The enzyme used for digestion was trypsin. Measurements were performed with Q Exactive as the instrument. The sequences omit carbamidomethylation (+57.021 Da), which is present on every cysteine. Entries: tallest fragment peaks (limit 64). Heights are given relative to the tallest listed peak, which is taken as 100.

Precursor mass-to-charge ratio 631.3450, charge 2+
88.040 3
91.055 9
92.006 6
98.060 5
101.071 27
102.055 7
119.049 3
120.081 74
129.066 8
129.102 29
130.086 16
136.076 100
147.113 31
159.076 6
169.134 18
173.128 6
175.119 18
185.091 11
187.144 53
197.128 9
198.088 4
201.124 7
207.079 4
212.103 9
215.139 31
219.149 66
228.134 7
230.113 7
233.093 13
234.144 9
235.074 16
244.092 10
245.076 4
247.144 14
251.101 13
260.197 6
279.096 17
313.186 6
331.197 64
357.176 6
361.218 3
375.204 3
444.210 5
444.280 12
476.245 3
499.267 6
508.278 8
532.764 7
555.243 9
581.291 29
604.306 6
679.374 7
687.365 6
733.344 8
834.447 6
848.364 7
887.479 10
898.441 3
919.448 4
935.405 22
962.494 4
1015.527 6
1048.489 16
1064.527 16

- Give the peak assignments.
  immonium Q at 101.071, immonium E at 102.055, immonium F at 120.081, y1-H2O at 129.102, y1-NH3 at 130.086, y1 at 147.113, a2 at 219.149, y2 at 234.144, b2 at 247.144, y3-H2O at 313.186, y3 at 331.197, NEI internal at 357.176, b3 at 375.204, TVNE internal at 444.210, y4 at 444.280, b4 at 476.245, y9-H2O++ at 499.267, y9++ at 508.278, y6 at 687.365, y8 at 887.479, y9 at 1015.527

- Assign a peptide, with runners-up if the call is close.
  FVQTVNEIPSK
Est. probability: 0.99

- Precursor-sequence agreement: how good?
  The computed m/z is 631.3430; the error is therefore +3.2 ppm.